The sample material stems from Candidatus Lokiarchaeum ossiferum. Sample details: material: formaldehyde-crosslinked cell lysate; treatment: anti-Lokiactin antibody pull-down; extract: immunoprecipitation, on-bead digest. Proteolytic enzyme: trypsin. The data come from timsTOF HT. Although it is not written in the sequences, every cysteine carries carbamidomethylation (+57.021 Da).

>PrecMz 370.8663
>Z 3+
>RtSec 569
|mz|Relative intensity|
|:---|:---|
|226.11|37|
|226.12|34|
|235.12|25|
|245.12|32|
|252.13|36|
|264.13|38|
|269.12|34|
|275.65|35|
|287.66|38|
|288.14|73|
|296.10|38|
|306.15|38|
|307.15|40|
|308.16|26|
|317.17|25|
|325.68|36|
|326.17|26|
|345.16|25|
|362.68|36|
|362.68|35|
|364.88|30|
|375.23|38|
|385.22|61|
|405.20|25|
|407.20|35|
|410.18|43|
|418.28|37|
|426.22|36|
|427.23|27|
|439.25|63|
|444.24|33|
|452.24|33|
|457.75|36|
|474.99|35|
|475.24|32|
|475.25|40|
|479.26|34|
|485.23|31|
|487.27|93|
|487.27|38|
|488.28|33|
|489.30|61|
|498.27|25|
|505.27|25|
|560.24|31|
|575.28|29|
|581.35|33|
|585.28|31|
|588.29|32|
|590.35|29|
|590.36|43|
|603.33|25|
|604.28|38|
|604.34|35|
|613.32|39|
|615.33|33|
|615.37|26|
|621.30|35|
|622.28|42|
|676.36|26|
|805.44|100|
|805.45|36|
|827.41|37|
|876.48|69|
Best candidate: HPATNTKVDK
Conf.: high, 98%
Formula: C47H79N15O16; Precursor error: -5.3 ppm; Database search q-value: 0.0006; Specificity: one end was not made by the enzyme
Interpreted peaks:
mz,ion
235.12,b2
306.15,b3
407.20,b4
444.24,internal TKVD
485.23,internal PATNT
487.27,y9++
489.30,y4
590.35,y5
604.28,b6-H2O
613.32,internal PATNTK
622.28,b6
805.44,y7
876.48,y8